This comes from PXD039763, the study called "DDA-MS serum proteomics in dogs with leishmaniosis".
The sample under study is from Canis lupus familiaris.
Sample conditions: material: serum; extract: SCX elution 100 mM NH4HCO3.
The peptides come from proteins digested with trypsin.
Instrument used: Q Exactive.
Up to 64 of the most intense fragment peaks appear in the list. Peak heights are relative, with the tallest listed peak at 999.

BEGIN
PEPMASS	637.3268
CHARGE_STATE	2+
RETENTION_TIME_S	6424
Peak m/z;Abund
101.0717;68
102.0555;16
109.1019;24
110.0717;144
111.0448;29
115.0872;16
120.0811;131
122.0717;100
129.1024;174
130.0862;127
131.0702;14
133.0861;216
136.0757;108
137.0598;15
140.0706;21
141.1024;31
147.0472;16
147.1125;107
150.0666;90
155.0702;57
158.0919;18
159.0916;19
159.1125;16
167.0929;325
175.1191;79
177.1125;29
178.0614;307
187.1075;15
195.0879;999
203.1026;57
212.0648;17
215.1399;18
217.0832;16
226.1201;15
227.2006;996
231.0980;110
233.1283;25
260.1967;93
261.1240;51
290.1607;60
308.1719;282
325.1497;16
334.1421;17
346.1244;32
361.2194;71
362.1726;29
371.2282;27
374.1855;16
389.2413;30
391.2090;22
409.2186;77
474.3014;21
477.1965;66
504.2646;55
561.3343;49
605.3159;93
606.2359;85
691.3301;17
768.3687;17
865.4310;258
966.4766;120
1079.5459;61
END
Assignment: GHLTPYTDELK
Probability correct: 99%
Alternative assignments: nothing close
Modified residues: none; Calculated monoisotopic mass: 1272.6350 Da; Precursor mass error: +3.2 ppm; Explained intensity: 56%; Bond coverage: 9 of 10; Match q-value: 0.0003; From protein: Apolipoprotein A-IV (APOA4, E2RE76); Protein positions: 193-203; Species: Canis lupus
Peak labels:
| m/z | ion |
|---|---|
| 195.0879 | b2 |
| 167.0929 | a2 |
| 308.1719 | b3 |
| 865.4310 | y7 |
| 129.1024 | y1-H2O |
| 110.0717 | imm. H |
| 130.0862 | y1-NH3 |
| 966.4766 | y8 |
| 136.0757 | imm. Y |
| 147.1125 | y1 |
| 605.3159 | y5 |
| 260.1967 | y2 |
| 606.2359 | PYTDE internal |
| 409.2186 | b4 |
| 477.1965 | PYTD internal |
| 290.1607 | b3-H2O |
| 504.2646 | y4 |
| 261.1240 | PY internal |
| 346.1244 | TDE internal |
| 389.2413 | y3 |
| 362.1726 | TPY internal |
| 371.2282 | y3-H2O |
| 233.1283 | PY-CO internal |
| 391.2090 | b4-H2O |
| 215.1399 | LT internal |
| 768.3687 | y6 |
| 217.0832 | TD internal |
| 102.0555 | imm. E |